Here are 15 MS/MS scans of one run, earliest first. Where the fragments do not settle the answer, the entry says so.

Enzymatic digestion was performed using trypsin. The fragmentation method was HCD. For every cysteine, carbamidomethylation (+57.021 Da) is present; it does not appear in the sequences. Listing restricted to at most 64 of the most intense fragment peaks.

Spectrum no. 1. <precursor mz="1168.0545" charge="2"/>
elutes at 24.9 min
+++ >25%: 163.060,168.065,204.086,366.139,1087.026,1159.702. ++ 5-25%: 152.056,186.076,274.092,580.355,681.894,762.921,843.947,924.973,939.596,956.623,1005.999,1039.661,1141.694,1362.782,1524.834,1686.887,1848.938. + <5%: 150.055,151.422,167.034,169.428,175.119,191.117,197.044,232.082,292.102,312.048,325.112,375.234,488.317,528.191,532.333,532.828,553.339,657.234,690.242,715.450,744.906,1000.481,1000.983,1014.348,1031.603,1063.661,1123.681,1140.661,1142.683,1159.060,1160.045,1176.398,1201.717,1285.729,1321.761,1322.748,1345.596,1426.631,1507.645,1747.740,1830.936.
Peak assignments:
175.119 → y1 +R
375.234 → y3 +TV
488.317 → y4 +L
715.450 → y6 +LN
168.065 → HexNAc-2H2O oxonium
186.076 → HexNAc-H2O oxonium
204.086 → HexNAc oxonium
366.139 → HexHexNAc oxonium
528.191 → Hex2HexNAc oxonium
580.355 → Y1^2
681.894 → Y2^2
762.921 → Y3^2
843.947 → Y4^2
924.973 → Y5^2
956.623 → Y0
1159.702 → Y1
1362.782 → Y2
1524.834 → Y3
1686.887 → Y4
1848.938 → Y5
First choice: KLLNLTVR plus an N-glycan near 1378 Da; its composition is open
Probability correct: 90%

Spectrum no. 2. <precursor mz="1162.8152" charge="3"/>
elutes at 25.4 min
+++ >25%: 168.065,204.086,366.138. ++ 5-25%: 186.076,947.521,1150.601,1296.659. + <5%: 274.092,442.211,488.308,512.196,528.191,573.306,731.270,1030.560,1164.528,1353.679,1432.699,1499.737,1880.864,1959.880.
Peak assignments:
488.308 → y4
573.306 → b5
442.211 → b4-18
168.065 → HexNAc-2H2O oxonium
186.076 → HexNAc-H2O oxonium
204.086 → HexNAc oxonium
274.092 → NeuAc-H2O oxonium
366.138 → HexHexNAc oxonium
512.196 → HexHexNAcFuc oxonium
528.191 → Hex2HexNAc oxonium
947.521 → Y0
1150.601 → Y1
1296.659 → Y1+Fuc
1353.679 → Y2
1499.737 → Y2+Fuc
First choice: NMTLLVEK with an N-glycan of about 2538 Da, composition not settled, taking the precursor as the M+1 isotope peak
Probability correct: 90%

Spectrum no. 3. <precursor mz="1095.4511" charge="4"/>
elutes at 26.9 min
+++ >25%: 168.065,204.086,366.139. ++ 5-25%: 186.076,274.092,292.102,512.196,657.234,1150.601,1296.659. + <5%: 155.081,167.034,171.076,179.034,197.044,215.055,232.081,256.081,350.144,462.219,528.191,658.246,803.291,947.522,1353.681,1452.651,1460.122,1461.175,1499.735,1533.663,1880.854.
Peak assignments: none
First choice: no confident match

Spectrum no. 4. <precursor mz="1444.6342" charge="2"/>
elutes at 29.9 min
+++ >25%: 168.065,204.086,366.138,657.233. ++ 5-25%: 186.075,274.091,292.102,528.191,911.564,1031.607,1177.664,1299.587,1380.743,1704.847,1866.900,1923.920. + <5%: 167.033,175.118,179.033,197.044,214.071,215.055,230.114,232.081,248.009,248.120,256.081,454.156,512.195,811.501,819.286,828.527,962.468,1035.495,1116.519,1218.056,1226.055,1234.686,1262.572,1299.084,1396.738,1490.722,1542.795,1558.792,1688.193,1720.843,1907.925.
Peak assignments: none
First choice: unassigned

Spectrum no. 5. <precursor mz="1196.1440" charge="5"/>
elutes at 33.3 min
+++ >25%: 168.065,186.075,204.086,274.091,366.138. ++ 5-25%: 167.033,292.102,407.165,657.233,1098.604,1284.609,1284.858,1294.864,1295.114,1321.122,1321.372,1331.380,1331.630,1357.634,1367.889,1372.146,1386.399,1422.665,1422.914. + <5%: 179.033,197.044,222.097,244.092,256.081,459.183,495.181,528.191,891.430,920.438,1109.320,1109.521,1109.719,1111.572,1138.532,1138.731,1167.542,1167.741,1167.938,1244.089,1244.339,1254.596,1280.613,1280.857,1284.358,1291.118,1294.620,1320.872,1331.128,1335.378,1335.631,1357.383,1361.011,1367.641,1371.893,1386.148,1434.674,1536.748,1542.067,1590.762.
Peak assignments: none
First choice: unknown

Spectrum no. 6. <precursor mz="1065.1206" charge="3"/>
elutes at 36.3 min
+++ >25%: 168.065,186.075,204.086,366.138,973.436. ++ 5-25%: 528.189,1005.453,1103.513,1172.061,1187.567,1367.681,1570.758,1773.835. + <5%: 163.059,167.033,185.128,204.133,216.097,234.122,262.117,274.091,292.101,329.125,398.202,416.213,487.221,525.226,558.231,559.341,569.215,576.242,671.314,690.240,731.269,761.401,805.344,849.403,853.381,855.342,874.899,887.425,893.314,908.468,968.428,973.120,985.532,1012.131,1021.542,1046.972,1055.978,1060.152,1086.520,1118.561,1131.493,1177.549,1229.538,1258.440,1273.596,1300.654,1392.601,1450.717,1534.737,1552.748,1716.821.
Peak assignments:
559.341 → y5
761.401 → y7 +SD
908.468 → y8 +F
1021.542 → y9 +L
329.125 → b3-18
168.065 → HexNAc-2H2O oxonium
186.075 → HexNAc-H2O oxonium
204.086 → HexNAc oxonium
366.138 → HexHexNAc oxonium
528.189 → Hex2HexNAc oxonium
887.425 → Y2^2
1367.681 → Y0
1570.758 → Y1
1773.835 → Y2
First choice: NMTLFSDLVAEK with an N-glycan of about 1826 Da, composition not settled
Probability correct: 90%

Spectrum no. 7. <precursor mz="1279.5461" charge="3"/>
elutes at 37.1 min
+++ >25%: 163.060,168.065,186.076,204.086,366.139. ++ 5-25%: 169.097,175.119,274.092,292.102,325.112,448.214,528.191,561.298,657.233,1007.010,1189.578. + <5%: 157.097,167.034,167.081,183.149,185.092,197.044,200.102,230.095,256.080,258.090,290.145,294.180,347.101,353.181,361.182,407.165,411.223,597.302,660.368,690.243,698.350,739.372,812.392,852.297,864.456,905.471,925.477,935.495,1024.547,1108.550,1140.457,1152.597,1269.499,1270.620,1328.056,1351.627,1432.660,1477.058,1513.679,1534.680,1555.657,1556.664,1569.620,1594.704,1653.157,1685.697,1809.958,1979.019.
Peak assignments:
411.223 → y3 +YTK
597.302 → y4 +W
698.350 → y5 +T
812.392 → y6 +N
925.477 → y7 +L
1024.547 → y8 +V
1152.597 → y9 +Q
168.065 → HexNAc-2H2O oxonium
186.076 → HexNAc-H2O oxonium
204.086 → HexNAc oxonium
366.139 → HexHexNAc oxonium
528.191 → Hex2HexNAc oxonium
739.372 → Y2^3
905.471 → Y0^2
1007.010 → Y1^2
1108.550 → Y2^2
1189.578 → Y3^2
1351.627 → Y5^2
First choice: LNDTTLQVLNTWYTK carrying about 2027 Da of N-glycan of unsettled composition
Probability correct: 90%

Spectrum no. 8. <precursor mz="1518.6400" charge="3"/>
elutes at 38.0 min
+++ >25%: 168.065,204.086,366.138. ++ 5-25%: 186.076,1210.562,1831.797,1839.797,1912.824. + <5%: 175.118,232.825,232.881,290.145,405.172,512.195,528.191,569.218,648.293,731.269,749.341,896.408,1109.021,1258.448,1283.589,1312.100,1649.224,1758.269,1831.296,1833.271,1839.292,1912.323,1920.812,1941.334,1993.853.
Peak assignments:
175.118 → y1 +R
290.145 → y2 +D
405.172 → y3 +D
648.293 → y6 +GSV
749.341 → y7 +T
896.408 → y8 +F
168.065 → HexNAc-2H2O oxonium
186.076 → HexNAc-H2O oxonium
204.086 → HexNAc oxonium
366.138 → HexHexNAc oxonium
512.195 → HexHexNAcFuc oxonium
528.191 → Hex2HexNAc oxonium
1109.021 → Y0^2
1210.562 → Y1^2
1283.589 → Y1+Fuc^2
1312.100 → Y2^2
First choice: SLGSGGSVSQLFSN[+2336.8511]FTGSVDDR
Probability correct: 90%
Formula: C183H293N33O100
Calculated monoisotopic mass: 4552.8856 Da
Matched intensity: 84%
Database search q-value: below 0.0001

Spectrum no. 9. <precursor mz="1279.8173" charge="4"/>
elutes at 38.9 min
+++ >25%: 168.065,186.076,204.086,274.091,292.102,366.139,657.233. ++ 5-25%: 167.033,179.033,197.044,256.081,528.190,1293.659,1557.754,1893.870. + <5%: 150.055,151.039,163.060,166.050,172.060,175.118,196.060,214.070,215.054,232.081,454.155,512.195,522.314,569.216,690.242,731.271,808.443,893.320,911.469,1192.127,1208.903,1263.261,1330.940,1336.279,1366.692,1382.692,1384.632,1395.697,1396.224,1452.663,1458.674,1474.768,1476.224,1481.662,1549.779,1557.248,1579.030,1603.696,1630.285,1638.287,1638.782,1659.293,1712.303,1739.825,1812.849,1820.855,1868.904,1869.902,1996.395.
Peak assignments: none
First choice: unknown

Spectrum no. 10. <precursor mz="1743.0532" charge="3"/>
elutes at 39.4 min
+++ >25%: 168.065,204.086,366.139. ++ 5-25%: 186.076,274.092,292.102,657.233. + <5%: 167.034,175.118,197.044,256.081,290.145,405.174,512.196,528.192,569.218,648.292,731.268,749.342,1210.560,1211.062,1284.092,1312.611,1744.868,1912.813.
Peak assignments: none
First choice: no reliable match

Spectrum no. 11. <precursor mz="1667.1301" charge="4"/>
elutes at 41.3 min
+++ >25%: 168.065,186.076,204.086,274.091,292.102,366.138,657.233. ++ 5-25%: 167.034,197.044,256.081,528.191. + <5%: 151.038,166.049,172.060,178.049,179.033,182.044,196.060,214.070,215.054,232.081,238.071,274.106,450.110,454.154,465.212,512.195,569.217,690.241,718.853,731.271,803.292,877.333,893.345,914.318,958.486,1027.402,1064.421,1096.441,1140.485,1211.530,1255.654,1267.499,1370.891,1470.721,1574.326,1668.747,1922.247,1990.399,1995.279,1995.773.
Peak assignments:
465.212 → y4
1064.421 → y10
450.110 → b3 +CEC
914.318 → b7
1027.402 → b8 +I
1140.485 → b9 +L
1211.530 → b10 +A
168.065 → HexNAc-2H2O oxonium
186.076 → HexNAc-H2O oxonium
204.086 → HexNAc oxonium
274.091 → NeuAc-H2O oxonium
292.102 → NeuAc oxonium
366.138 → HexHexNAc oxonium
512.195 → HexHexNAcFuc oxonium
528.191 → Hex2HexNAc oxonium
657.233 → HexHexNAcNeuAc oxonium
1922.247 → Y1^2
1995.279 → Y1+Fuc^2
1995.773 → Y1+Fuc^2 iso1
First choice: CECPFGYILAGNECVDTDECSVGNPCGNGTCK plus an N-glycan near 3024 Da; its composition is open, taking the precursor as the M+1 isotope peak
Probability correct: 90%

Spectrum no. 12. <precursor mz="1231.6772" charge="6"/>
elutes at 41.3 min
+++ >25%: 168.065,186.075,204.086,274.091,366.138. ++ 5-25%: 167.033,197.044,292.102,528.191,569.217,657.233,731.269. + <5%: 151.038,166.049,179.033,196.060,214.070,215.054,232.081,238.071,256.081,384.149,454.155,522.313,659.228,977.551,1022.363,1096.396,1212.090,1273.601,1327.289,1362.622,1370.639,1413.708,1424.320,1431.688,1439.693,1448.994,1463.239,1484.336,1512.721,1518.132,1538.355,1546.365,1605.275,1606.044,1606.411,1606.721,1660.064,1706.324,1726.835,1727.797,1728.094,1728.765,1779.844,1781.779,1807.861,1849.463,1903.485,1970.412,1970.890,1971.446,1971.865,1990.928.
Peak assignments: none
First choice: no peptide assigned

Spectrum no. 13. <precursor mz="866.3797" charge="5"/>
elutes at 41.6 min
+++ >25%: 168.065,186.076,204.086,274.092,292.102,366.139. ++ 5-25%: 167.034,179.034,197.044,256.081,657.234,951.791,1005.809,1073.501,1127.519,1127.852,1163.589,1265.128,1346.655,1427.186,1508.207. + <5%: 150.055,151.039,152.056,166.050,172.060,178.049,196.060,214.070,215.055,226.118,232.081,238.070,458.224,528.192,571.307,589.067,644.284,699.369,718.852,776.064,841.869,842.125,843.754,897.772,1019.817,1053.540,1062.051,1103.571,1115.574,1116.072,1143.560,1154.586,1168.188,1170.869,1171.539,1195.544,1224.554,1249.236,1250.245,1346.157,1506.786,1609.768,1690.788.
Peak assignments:
458.224 → b4
571.307 → b5 +L
699.369 → b6 +Q
1143.560 → b10
1506.786 → b13 +ILH
168.065 → HexNAc-2H2O oxonium
186.076 → HexNAc-H2O oxonium
204.086 → HexNAc oxonium
274.092 → NeuAc-H2O oxonium
292.102 → NeuAc oxonium
366.139 → HexHexNAc oxonium
528.192 → Hex2HexNAc oxonium
657.234 → HexHexNAcNeuAc oxonium
776.064 → Y1^3
843.754 → Y2^3
897.772 → Y3^3
951.791 → Y4^3
1005.809 → Y5^3
1062.051 → Y0^2
1163.589 → Y1^2
1265.128 → Y2^2
1346.157 → Y3^2
1427.186 → Y4^2
1508.207 → Y5^2
1346.655 → Y3^2 iso1
First choice: VDKDLQSLEDILHQVEN[+2204.7724]K
Probability correct: 90%
Formula: C175H287N31O94
Calculated monoisotopic mass: 4326.8631 Da
Matched intensity: 77%
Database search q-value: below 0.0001

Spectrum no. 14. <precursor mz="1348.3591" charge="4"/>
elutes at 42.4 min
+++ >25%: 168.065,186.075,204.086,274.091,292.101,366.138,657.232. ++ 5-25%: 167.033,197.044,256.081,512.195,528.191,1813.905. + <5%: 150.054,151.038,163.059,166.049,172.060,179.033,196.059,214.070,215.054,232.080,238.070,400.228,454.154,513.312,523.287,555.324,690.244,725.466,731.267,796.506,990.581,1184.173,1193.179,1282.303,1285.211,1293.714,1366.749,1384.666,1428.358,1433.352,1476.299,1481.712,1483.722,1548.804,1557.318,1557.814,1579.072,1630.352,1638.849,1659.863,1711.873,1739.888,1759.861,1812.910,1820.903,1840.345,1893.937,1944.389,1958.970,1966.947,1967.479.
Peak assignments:
400.228 → y4
513.312 → y5 +L
725.466 → y7 +LV
796.506 → y8 +A
990.581 → y10 +GH
523.287 → b5-17
168.065 → HexNAc-2H2O oxonium
186.075 → HexNAc-H2O oxonium
204.086 → HexNAc oxonium
274.091 → NeuAc-H2O oxonium
292.101 → NeuAc oxonium
366.138 → HexHexNAc oxonium
512.195 → HexHexNAcFuc oxonium
528.191 → Hex2HexNAc oxonium
657.232 → HexHexNAcNeuAc oxonium
1293.714 → Y1^2
1366.749 → Y1+Fuc^2
1476.299 → Y3^2
1557.318 → Y4^2
1557.814 → Y4^2 iso1
First choice: QLINALQIN[+3007.0580]NTAVGHALVLPAGR
Probability correct: 90%
Formula: C220H365N41O113
Calculated monoisotopic mass: 5389.4075 Da
Matched intensity: 81%
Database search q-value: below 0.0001

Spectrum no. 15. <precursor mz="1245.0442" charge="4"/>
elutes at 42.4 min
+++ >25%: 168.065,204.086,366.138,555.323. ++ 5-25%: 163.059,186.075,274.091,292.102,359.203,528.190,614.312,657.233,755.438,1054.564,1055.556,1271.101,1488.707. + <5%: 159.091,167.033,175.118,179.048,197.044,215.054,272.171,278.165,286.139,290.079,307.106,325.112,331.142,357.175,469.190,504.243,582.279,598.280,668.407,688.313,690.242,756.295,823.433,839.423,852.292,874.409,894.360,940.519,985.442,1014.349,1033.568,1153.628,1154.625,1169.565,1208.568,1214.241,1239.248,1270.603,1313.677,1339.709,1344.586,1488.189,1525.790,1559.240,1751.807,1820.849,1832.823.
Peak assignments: none
First choice: no peptide assigned